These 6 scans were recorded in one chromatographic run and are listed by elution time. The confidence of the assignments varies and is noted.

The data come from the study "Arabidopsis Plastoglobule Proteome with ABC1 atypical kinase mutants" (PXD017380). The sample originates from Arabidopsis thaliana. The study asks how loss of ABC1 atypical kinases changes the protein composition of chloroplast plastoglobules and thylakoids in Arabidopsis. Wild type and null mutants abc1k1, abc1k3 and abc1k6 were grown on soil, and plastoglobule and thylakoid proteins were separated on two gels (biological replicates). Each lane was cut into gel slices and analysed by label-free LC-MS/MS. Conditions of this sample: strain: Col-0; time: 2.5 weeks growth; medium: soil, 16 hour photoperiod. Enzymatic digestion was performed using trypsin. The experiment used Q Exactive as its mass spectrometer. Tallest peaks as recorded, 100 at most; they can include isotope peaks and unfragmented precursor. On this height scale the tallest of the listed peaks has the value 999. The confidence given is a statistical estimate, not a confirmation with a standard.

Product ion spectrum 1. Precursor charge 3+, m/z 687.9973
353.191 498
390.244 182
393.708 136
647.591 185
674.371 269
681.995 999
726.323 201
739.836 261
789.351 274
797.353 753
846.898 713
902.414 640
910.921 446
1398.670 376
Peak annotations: 674.371: y(6); 739.836: y(13) 2+; 797.353: y(14) 2+; 846.898: y(15) 2+; 910.921: y(16) 2+; 902.414: y(16)-NH3 2+; 681.995: parent-H2O 3+
Best match: QLQVDDSTEDKEHFTAAK
P(correct): 90%
Alternatives: n/a

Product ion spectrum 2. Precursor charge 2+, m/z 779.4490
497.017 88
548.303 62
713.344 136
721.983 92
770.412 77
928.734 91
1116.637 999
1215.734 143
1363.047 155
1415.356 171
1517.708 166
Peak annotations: 548.303: y(5); 1116.637: y(10)
Best match: TLQVPKETINSISK
P(correct): 60%
Alternatives: n/a

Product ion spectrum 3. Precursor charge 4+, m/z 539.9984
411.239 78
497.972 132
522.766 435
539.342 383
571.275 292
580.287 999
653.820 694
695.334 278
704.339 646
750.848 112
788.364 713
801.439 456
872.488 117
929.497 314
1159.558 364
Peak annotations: 801.439: y(6); 872.488: y(7); 929.497: y(8); 522.766: y(9) 2+; 1159.558: y(10); 580.287: y(10) 2+; 653.820: y(11) 2+; 704.339: y(12) 2+; 571.275: y(10)-H2O 2+; 695.334: y(12)-H2O 2+; 788.364: y(14)-H2O 2+
Best match: AQGGSYGETFDDGAFDHVRK
P(correct): 90%
Alternatives: n/a

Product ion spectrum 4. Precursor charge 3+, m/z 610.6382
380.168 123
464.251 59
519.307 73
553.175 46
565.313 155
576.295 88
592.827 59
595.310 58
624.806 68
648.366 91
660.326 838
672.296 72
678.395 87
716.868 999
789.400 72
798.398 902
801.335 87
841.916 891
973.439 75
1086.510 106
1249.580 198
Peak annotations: 519.307: y(5); 648.366: y(6); 624.806: y(11) 2+; 660.326: y(12) 2+; 716.868: y(13) 2+; 798.398: y(14) 2+; 841.916: y(15) 2+; 789.400: y(14)-H2O 2+
Best match: FSYIAEREADEATLSK
P(correct): 90%
Alternatives: n/a

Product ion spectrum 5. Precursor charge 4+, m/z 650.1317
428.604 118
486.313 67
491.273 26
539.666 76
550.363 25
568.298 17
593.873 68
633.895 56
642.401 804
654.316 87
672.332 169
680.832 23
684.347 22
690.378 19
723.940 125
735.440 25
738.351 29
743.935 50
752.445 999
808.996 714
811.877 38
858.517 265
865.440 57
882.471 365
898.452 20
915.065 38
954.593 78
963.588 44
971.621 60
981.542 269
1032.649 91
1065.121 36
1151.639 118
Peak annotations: 971.621: y(8); 486.313: y(8) 2+; 550.363: y(9) 2+; 593.873: y(10) 2+; 642.401: y(11) 2+; 428.604: y(11) 3+; 723.940: y(12) 2+; 752.445: y(13) 2+; 808.996: y(14) 2+; 539.666: y(14) 3+; 858.517: y(15) 2+; 915.065: y(16) 2+; 963.588: y(17) 2+; 672.332: b(6); 882.471: b(8); 981.542: b(9); 491.273: b(9) 2+; 1151.639: b(11); 954.593: y(8)-NH3; 633.895: y(11)-NH3 2+; 743.935: y(13)-NH3 2+; 654.316: b(6)-H2O; 865.440: b(8)-NH3
Best match: KNNLDSPLVLGYPSKPIGLFIRR
P(correct): 90%
Alternatives: n/a

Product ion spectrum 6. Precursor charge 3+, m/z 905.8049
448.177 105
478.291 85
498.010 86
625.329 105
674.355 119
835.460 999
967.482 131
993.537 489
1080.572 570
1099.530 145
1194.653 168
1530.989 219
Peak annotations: 625.329: y(5); 835.460: y(7); 993.537: y(9); 1080.572: y(10); 448.177: b(4); 674.355: b(6)
Best match: DFGQILITAASFEELSSAPISYISR
P(correct): 90%
Alternatives: n/a